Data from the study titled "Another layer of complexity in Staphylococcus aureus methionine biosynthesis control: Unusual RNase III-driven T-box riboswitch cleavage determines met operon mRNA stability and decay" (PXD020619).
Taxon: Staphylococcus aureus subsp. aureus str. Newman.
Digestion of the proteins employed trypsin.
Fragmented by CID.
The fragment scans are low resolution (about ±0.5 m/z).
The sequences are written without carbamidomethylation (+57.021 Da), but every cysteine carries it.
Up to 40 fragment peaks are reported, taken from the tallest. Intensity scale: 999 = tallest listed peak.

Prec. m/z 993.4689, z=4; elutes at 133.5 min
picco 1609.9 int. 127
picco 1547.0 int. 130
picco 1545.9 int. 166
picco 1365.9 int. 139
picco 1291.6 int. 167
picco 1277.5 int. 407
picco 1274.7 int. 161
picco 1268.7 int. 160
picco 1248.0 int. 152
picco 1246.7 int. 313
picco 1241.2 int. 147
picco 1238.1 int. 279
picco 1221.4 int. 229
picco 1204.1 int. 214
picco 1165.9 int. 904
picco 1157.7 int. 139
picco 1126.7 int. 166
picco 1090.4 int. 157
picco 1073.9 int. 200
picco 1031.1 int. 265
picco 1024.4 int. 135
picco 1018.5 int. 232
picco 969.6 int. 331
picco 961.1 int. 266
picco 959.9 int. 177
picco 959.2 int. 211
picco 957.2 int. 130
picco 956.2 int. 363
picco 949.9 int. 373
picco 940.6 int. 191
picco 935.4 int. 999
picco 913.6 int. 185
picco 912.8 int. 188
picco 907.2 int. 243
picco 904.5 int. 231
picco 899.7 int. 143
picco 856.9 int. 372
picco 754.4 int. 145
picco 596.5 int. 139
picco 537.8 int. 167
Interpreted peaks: 754.4 (y6+), 1073.9 (y19++), 856.9 (b14++), 912.8 (b15++ +I), 969.6 (b16++ +I), 1277.5 (b22++), 935.4 (b24+++ +K(+8)D), 959.2 (b25+++ +A), 1246.7 (b32+++), 1024.4 (b9-H2O+)
Top hit: EIVTSNHFNHQEFQIISGDQDIK(+8)DALTQFENETD
Conf.: 0.60
Neutral mass: 3969.846 Da